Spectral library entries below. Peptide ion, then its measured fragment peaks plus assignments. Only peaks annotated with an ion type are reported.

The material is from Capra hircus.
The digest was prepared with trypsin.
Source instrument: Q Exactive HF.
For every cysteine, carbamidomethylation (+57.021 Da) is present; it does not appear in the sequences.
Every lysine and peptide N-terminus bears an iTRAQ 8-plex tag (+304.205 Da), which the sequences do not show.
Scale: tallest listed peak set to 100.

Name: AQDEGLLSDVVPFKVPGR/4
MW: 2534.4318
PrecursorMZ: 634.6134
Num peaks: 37
101.071 5 immonium Q
102.055 15 immonium E
175.119 13 y1
187.108 10 internal DV-CO
201.124 5 internal LS
203.067 12 internal SD
215.102 8 internal DV
245.077 7 internal DE
298.140 10 internal LSD-H2O
302.098 6 internal DEG
302.136 27 internal SDV
312.167 12 y3-NH3
316.151 16 internal LSD
329.193 49 y3
376.246 42 b1
428.262 15 y4
430.785 4 y5^2
504.306 30 b2
552.843 97 y7^2
602.385 14 y8^2
619.332 44 b3
651.913 6 y9^2
677.423 11 internal PFK
748.367 18 b4
752.943 8 y11^2
776.494 12 internal VPFK
800.478 15 y12-H2O^2
805.396 100 b5
860.560 6 y5
890.484 19 a6
918.480 48 b6
1007.624 7 y6
1031.568 4 b7
1087.656 4 y7-NH3
1104.680 78 y7
1203.749 6 y8
1233.625 8 b9
Probability: 99%

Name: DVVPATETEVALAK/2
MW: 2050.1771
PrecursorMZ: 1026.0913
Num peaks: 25
169.098 2 internal PA
231.099 2 internal TE
252.135 2 internal PAT-H2O
270.146 3 internal PAT
305.209 4 whole tag
399.189 4 internal PATE
420.236 100 b1
451.315 14 y1
491.309 15 a2
518.313 6 y7^2
519.304 62 b2
522.350 10 y2
590.376 13 a3
600.363 2 b3-H2O
618.373 55 b3
629.276 7 internal PATETE
635.437 5 y3
706.482 9 y4
786.469 4 b5
805.544 4 y5
1016.547 3 b7
1246.650 5 b9
1345.714 2 b10
1416.749 3 b11
1433.822 11 y11
Probability: 99%

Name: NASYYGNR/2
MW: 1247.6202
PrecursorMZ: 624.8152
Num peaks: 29
112.087 20 immonium R-NH3
136.076 100 immonium Y
158.092 27 y1-NH3
175.119 69 y1
223.109 8 internal SY-CO
251.104 6 internal SY
272.136 22 y2-NH3
289.164 7 y2
329.159 14 y3-NH3
346.184 21 y3
391.257 9 a1
419.253 61 b1
462.296 12 a2
490.290 19 b2
492.220 29 y4-NH3
509.248 25 y4
549.326 9 a3
559.314 18 b3-H2O
577.323 35 b3
616.303 15 p-NH3^2
655.281 9 y5-NH3
672.314 23 y5
712.390 10 a4
722.372 11 b4-H2O
740.388 23 b4
759.342 38 y6
830.380 40 y7
903.447 6 b5
960.479 7 b6
Probability: 99%